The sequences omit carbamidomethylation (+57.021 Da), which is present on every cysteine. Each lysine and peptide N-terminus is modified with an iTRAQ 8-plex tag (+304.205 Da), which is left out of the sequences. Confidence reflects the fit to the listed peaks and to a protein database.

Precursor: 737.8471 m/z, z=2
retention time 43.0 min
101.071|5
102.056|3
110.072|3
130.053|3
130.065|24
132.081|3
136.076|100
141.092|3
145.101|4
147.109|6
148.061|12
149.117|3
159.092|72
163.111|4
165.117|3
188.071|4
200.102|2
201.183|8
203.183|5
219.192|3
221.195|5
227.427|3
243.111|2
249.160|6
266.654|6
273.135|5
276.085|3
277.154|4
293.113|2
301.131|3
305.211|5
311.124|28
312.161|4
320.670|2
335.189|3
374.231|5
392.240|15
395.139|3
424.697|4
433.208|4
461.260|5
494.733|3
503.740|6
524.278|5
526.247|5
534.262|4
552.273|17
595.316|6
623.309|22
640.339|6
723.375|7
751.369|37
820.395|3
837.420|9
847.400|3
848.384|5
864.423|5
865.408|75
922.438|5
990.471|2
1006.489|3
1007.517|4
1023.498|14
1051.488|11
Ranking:
  SCAQNWIYE (confidence 0.99)
Chemical formula: C58[13C]7H95N16[15N]O20S | Share of listed intensity explained: 73% | Cleavages seen: 8 of 8 | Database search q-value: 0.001 | Measured neutral mass: 1473.680 Da | Stretches of unproven order: none
Fragment assignments:
101.071 immonium Q
102.056 immonium E
136.076 immonium Y
148.061 y1
159.092 immonium W
200.102 internal AQ
249.160 internal IY-CO
277.154 internal IY
293.113 y2-H2O
305.211 cleaved tag
311.124 y2
392.240 b1
524.278 a2
534.262 b2-H2O
552.273 b2
595.316 a3
623.309 b3
723.375 a4
751.369 b4
837.420 a5
847.400 b5-H2O
848.384 b5-NH3
865.408 b5
1023.498 a6
1051.488 b6

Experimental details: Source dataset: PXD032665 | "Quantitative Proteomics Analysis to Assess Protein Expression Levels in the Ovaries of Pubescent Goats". Organism: Capra hircus. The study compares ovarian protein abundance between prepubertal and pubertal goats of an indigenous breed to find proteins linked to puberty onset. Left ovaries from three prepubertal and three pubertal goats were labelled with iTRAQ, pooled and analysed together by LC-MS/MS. Conditions of this sample: strain: Anhui white goat; material: ovary; itraq mix: prepubertal and pubertal ovaries. The protease used was trypsin. The spectra were recorded on Q Exactive HF.